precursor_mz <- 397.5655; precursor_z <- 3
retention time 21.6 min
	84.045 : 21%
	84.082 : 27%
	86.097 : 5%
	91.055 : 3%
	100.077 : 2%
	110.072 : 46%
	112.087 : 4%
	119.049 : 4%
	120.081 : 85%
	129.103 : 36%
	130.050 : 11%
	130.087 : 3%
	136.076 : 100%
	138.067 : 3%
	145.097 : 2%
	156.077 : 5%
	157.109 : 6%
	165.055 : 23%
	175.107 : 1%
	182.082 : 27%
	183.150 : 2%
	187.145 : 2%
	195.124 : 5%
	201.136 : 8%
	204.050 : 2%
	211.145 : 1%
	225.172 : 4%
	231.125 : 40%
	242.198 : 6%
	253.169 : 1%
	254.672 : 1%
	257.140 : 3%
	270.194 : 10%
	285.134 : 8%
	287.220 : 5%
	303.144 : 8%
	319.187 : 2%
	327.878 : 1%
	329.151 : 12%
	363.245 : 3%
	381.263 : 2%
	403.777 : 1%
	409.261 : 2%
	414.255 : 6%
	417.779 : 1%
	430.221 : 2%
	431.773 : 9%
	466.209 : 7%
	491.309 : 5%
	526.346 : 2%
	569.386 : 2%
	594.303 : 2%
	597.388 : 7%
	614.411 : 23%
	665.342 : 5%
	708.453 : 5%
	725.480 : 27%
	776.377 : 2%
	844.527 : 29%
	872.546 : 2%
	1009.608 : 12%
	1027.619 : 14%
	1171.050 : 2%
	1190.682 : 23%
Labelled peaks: 182.082 is y1 +Y, 329.151 is y2 +F, 466.209 is y3 +H, 594.303 is y4 +K, 665.342 is y5 +A, 270.194 is b2 +RL, 526.346 is b4 +KQ, 597.388 is b5 +A, 725.480 is b6 +K, 363.245 is b6++, 431.773 is b7++ +H, 1009.608 is b8 +F, 776.377 is y6-NH3, 253.169 is b2-NH3, 381.263 is b3-NH3, 254.672 is b4-H2O++, 708.453 is b6-NH3, 844.527 is b7-H2O, 242.198 is a2, 569.386 is a5, 1190.682 is parent, 257.140 is int(HF-CO), 285.134 is int(HF), 84.045 is immonium Q-NH3, 84.082 is immonium K-NH3, 86.097 is immonium L/I, 110.072 is immonium H, 112.087 is immonium R-NH3, 120.081 is immonium F, 136.076 is immonium Y
Proposed sequence: RLKQAKHFY [0.99]
Modifications: none
Mass error: +2.2 ppm
Explained intensity: 67%
Cleavages seen: 6 of 8
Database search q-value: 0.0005
Order taken from the database: R1-L2, K3-Q4

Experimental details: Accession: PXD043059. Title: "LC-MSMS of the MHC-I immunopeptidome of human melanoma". The material is from Homo sapiens. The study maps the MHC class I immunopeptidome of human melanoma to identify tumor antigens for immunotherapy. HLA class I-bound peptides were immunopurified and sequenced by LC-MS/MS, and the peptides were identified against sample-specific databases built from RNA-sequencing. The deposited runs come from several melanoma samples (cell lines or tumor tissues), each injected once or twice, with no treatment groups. The sample: extract: MHC class I immunoprecipitated peptides. Prep note: protease digestion skipped. Measurements were performed with orbitrap as the instrument.